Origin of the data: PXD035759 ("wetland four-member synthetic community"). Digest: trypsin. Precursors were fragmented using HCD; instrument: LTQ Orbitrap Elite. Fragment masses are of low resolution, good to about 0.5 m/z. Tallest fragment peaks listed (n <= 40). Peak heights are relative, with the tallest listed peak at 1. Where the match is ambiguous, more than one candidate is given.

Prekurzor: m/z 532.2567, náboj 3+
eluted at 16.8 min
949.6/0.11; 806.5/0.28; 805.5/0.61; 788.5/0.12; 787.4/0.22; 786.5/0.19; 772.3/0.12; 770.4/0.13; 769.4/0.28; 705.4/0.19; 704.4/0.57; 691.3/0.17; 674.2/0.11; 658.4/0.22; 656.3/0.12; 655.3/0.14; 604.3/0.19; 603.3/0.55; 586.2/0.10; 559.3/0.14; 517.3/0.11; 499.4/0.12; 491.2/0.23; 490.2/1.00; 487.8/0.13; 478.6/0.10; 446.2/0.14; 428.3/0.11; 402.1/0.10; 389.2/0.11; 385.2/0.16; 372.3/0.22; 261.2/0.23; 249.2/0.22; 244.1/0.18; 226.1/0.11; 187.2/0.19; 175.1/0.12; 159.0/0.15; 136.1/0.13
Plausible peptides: {"ASNEDSSVTTITQNK": "confident, 99%"}
Explained intensity: 65%
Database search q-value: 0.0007
Measured neutral mass: 1593.748 Da
Termini: one end was not made by the enzyme
Matched peaks: b2 159.0 | y2-NH3 244.1 | y2 261.2 | b4-NH3 385.2 | y3 389.2 | b4 402.1 | b9++ 446.2 | y4 490.2 | y4 13C 491.2 | b5 517.3 | b6-H2O 586.2 | y5 603.3 | b7-NH3 674.2 | b7 691.3 | y6 704.4 | y6 13C 705.4 | b8-H2O 772.3 | y7-H2O 787.4 | y7-H2O 13C 788.5 | y7 805.5 | y7 13C 806.5